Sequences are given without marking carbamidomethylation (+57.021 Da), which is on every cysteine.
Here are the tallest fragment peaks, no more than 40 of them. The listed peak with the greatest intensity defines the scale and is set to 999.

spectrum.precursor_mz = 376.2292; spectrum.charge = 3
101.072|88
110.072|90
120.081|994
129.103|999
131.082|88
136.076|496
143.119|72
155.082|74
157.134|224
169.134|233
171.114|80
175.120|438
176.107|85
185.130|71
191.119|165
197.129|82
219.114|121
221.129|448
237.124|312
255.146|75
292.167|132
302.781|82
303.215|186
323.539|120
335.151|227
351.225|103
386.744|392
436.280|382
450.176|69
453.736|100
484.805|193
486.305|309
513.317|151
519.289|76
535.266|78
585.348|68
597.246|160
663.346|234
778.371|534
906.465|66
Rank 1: TGPVAVASLRR
Est. probability: 0.99
PTMs: none
Chemical formula: C48H87N17O14
Calculated monoisotopic mass: 1125.6618 Da
Bond coverage: 6 of 10
Neutral mass: 1125.666 Da
Assigned peaks: {"175.120": "y1", "386.744": "y7++", "436.280": "y8++", "484.805": "y9++", "513.317": "y10++", "323.539": "y9+++", "351.225": "y6++", "131.082": "a2", "585.348": "y5-NH3"}

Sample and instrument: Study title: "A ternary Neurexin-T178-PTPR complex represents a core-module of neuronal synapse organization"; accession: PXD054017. The study's record names Mus musculus and Rattus norvegicus. The protease used was trypsin. Which fragmentation method? HCD.